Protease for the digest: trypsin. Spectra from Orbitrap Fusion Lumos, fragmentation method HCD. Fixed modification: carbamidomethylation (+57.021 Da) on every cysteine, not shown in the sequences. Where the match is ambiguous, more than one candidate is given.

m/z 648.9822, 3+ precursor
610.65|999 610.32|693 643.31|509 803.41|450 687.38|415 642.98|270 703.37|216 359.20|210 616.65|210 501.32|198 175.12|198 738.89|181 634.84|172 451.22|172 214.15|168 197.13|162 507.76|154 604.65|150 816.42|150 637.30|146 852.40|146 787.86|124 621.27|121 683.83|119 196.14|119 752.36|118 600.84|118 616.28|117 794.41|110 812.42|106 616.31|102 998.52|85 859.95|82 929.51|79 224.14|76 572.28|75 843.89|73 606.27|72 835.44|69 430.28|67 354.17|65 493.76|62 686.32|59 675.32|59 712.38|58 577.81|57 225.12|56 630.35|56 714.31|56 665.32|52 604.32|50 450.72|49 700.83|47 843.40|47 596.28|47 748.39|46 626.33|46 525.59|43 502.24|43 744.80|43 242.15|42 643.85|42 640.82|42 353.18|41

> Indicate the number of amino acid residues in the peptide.
It contains 17 residues.

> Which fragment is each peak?
643.31 = p-NH3 3+; 803.41 = y15-H3PO4 2+; 687.38 = y7; 642.98 = p-H2O 3+; 703.37 = y13-H3PO4 2+; 501.32 = y5; 175.12 = y1; 738.89 = y14-H3PO4 2+; 634.84 = y12-H3PO4 2+; 214.15 = a2; 816.42 = y8; 852.40 = y15 2+; 621.27 = b10-NH3 2+; 683.83 = y12 2+; 752.36 = y13 2+; 998.52 = y10-H3PO4; 859.95 = y16-H3PO4 2+; 929.51 = y9; 224.14 = b2-H2O; 843.89 = y15-NH3 2+; 430.28 = y4; 354.17 = b3-NH3; 675.32 = b6-H2O; 577.81 = y11-H3PO4 2+; 225.12 = b2-NH3; 630.35 = y6; 714.31 = b12-NH3 2+; 525.59 = y14 3+; 242.15 = b2; 353.18 = b3-H2O

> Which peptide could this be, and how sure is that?
  QLEAHNRS[+79.9663]LEGEAAALR: confident